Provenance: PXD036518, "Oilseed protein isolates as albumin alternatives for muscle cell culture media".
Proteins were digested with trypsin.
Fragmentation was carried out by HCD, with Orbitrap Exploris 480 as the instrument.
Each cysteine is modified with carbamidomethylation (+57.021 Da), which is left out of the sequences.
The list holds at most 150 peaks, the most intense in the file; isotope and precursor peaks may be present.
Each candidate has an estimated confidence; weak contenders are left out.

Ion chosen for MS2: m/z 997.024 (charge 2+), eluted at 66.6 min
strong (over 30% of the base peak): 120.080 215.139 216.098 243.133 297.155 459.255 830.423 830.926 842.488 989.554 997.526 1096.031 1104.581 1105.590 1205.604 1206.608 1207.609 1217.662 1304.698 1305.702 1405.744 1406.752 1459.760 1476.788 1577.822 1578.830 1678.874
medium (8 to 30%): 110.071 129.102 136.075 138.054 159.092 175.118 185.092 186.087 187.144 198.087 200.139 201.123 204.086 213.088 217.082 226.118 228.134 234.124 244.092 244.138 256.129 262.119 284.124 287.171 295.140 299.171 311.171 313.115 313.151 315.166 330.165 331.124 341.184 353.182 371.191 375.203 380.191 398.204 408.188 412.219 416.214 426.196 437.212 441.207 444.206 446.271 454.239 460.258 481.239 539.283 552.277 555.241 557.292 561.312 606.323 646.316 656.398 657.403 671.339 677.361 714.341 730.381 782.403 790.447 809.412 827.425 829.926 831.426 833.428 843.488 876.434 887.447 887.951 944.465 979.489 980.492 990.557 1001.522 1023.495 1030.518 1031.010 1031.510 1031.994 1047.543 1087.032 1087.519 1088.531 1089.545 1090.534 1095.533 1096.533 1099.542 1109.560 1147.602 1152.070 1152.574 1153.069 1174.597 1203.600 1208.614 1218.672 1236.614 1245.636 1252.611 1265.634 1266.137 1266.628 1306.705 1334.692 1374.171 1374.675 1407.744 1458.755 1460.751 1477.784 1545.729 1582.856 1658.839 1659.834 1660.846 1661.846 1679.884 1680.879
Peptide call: AGSVTTATSLDFPALSWLR
Chance of being right: 0.99
Elemental formula: C90H141N23O28 | Matched intensity: 37% | Backbone bonds with an ion: 12 of 18 | Protein: Glycinin G1 (GY1, P04776) | Organism: Glycine max | Residues whose order the peaks leave open: A1-S3, P13-L15, S16-L18
Labelled peaks: 175.118 y1 | 561.312 y4 | 842.488 y7 | 989.554 y8 | 1104.581 y9 | 1217.662 y10 | 1304.698 y11 | 1405.744 y12 | 1476.788 y13 | 1577.822 y14 | 1678.874 y15 | 216.098 b3 | 315.166 b4 | 416.214 b5 | 1459.760 y13-17 | 730.381 y13-17^2 | 198.087 b3-18 | 297.155 b4-18 | 398.204 b5-18 | 671.339 b8-18 | 287.171 a4 | 120.080 immonium F | 159.092 immonium W | 843.488 y7 iso1 | 990.557 y8 iso1 | 1105.590 y9 iso1 | 1218.672 y10 iso1 | 1305.702 y11 iso1 | 1306.705 y11 iso2 | 1406.752 y12 iso1 | 1407.744 y12 iso2 | 1460.751 y13-17 iso1 | 1477.784 y13 iso1 | 1578.830 y14 iso1 | 1679.884 y15 iso1 | 1680.879 y15 iso2